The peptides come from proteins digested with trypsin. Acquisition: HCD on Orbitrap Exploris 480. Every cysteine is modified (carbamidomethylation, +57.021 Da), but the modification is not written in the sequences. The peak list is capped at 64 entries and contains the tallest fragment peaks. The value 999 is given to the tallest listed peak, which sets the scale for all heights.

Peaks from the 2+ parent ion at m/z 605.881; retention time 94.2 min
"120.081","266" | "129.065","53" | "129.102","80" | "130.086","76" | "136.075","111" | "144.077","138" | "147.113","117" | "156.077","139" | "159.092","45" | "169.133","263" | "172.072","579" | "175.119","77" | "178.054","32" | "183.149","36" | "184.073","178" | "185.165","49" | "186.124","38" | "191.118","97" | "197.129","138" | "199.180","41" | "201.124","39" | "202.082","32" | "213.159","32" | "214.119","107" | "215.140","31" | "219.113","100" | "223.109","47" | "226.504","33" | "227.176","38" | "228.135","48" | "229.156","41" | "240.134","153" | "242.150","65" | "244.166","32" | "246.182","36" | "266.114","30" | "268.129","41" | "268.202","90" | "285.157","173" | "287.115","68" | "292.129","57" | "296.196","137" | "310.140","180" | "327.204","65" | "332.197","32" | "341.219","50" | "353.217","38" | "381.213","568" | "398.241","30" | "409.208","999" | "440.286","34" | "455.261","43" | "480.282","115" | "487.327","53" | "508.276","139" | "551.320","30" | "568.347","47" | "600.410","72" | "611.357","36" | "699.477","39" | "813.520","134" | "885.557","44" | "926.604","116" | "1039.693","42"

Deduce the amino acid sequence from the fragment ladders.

For precursor m/z 605.881 and charge 2+: neutral mass 1209.747 Da.

The y series is read from the C-terminus and starts from water plus a proton (19.018):
y1 147.113: +128.095 = K
y2 246.182: +99.069 = V
y4 487.327: +241.145 = a gap that could be L/I + Q
y5 600.410: +113.083 = L/I
y6 699.477: +99.067 = V
y7 813.520: +114.043 = N
y8 926.604: +113.084 = L/I
y9 1039.693: +113.089 = L/I
MH+ minus the last y ion: 171.06 = a gap that could be G + N

From the N-terminus, the b series, with one proton (1.007) as its origin:
b ion 172.072: +171.065 = a gap that could be G + N
b ion 285.157: +113.085 = L/I
b ion 398.241: +113.084 = L/I
b ion 611.357: +213.116 = a gap that could be G + R, or N + V

From these steps alone: (171.065 Da)LLNVL(241.145 Da)VK. L is written for L/I.

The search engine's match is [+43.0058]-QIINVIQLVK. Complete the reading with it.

- [+43.0058]-Q: calculated 171.064, observed 171.065
- QL: calculated 241.143, observed 241.145
Total: 1209.745 Da calculated, 1209.747 Da from the precursor.

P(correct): 90%
Annotated peaks: y1-H2O 129.102; y1-NH3 130.086; a1 144.077; y1 147.113; b1 172.072; y2-NH3 229.156; y2 246.182; b2-NH3 268.129; b2 285.157; int. INV 327.204; int. IIN 341.219; b3-NH3 381.213; b3 398.241; int. IINV 440.286; int. NVIQ 455.261; y4 487.327; y5 600.410; b5 611.357; y6 699.477; y7 813.520; y8 926.604; y9 1039.693